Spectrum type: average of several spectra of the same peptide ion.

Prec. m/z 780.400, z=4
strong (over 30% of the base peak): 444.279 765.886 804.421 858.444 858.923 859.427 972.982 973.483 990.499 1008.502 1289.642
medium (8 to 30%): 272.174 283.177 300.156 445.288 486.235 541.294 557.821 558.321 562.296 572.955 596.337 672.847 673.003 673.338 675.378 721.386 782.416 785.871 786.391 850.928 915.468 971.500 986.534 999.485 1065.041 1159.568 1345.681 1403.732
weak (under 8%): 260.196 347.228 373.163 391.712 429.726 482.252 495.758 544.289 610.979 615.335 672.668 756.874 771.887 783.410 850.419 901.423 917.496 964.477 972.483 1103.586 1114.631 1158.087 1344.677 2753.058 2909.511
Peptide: Q[-17.0265]PPGKALEWLADIWWDDKKHYNPSLK
How sure: almost certain
Modifications: cyclisation to pyroglutamate on Q1
Bond coverage: 19 of 25
Fragment assignments:
| m/z | ion |
|---|---|
| 260.196 | y_2 +LK |
| 347.228 | y_3 +S |
| 444.279 | y_4 +P |
| 558.321 | y_5 +N |
| 721.386 | y_6 +Y |
| 858.444 | y_7 +H |
| 429.726 | y_7(2+) |
| 986.534 | y_8 +K |
| 1114.631 | y_9 +K |
| 557.821 | y_9(2+) |
| 615.335 | y_10(2+) +D |
| 1344.677 | y_11 +D |
| 672.847 | y_11(2+) |
| 765.886 | y_12(2+) +W |
| 858.923 | y_13(2+) +W |
| 572.955 | y_13(3+) |
| 915.468 | y_14(2+) +I |
| 972.982 | y_15(2+) +D |
| 1008.502 | y_16(2+) +A |
| 672.668 | y_16(3+) |
| 1065.041 | y_17(2+) +L |
| 1158.087 | y_18(2+) +W |
| 562.296 | b_6 |
| 675.378 | b_7 +L |
| 804.421 | b_8 +E |
| 990.499 | b_9 +W |
| 495.758 | b_9(2+) |
| 1103.586 | b_10 +L |
| 1289.642 | b_12 +AD |
| 541.294 | y_5-NH3 |
| 756.874 | y_12-H2O(2+) |
| 850.419 | y_13-NH3(2+) |
| 964.477 | y_15-NH3(2+) |
| 999.485 | y_16-H2O(2+) |
| 544.289 | b_6-H2O |
| 972.483 | b_9-H2O |
| 973.483 | b_9-NH3 |
| 283.177 | internal PGK |
| 300.156 | internal LAD |
| 373.163 | internal WW |
| 486.235 | internal WLAD |
| 596.337 | internal PGKALE |
| 445.288 | y_4+i |
| 673.003 | y_16(3+)+i |
| 673.338 | y_16(3+)+2i |
| 859.427 | y_13(2+)+i |

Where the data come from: Fragmentation was done with HCD.